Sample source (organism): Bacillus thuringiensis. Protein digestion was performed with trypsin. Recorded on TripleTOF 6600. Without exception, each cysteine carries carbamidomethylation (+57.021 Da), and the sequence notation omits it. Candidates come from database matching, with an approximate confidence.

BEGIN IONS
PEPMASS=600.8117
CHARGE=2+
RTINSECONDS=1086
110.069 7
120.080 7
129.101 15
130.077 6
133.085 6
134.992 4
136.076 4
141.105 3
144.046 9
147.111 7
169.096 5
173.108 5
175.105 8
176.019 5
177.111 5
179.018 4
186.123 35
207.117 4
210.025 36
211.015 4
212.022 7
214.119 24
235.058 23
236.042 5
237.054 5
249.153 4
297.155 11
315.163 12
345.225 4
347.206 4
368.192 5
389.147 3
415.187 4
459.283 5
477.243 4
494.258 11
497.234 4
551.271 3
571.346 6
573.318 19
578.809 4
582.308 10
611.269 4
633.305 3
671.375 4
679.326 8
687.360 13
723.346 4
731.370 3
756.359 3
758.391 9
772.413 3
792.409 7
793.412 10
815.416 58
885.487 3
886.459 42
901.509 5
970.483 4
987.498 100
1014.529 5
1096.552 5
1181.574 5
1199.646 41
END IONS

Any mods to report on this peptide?
Modifications to report: none.

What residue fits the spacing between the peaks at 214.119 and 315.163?
The gap is 101.044, which matches threonine (T), residue mass 101.048.

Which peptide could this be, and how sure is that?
{"NVTAGANPMGLR": "99%"}

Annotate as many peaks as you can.
186.123 a2; 214.119 b2; 297.155 b3-H2O; 315.163 b3; 345.225 y3; 368.192 b4-H2O; 494.258 y10 2+; 497.234 b6-NH3; 573.318 y5; 611.269 b7-NH3; 687.360 y6; 758.391 y7; 815.416 y8; 886.459 y9; 970.483 y10-NH3; 987.498 y10